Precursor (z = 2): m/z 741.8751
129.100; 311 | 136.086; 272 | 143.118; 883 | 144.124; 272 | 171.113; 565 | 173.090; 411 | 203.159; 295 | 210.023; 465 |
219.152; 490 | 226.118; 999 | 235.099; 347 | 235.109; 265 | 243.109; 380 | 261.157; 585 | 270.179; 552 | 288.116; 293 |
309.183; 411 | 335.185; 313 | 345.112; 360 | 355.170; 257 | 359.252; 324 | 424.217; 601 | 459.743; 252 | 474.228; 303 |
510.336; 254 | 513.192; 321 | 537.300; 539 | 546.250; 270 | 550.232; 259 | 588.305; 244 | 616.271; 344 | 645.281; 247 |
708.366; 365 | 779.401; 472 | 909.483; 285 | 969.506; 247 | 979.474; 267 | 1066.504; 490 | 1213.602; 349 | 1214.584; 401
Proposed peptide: GIVFSAEAGNLYNK, probability 0.90
PTMs: none
Elemental formula: C67H103N17O21
Theoretical neutral mass: 1481.7514 Da
Precursor mass error: -10.6 ppm
Explained intensity: 43%
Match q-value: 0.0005
Protein: Ribosomal eL28/Mak16 domain-containing protein (CHLRE_11g467578v5, A0A2K3D7C4)
Protein's organism: Chlamydomonas reinhardtii
Order not fixed by the main ion series: G1-I2, A6-E7, G9-N10, N13-K14
Matched peaks: 143.118 is a_2, 424.217 is y_3, 261.157 is y_2, 171.113 is b_2, 270.179 is b_3, 537.300 is y_4, 1066.504 is y_10, 779.401 is y_7, 243.109 is int(AGN), 708.366 is y_6, 1213.602 is y_11, 129.100 is y_1-H2O, 288.116 is int(SAE), 979.474 is y_9

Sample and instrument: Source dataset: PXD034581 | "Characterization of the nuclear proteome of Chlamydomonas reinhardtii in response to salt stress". Source organism: Chlamydomonas reinhardtii. Recorded for this sample: strain: CC-503 cw92 mt+; material: cells; extract: nuclear proteins; medium: TAP medium; time: 24 h. Enzymatic digestion was performed using trypsin. The experiment used maXis as its mass spectrometer.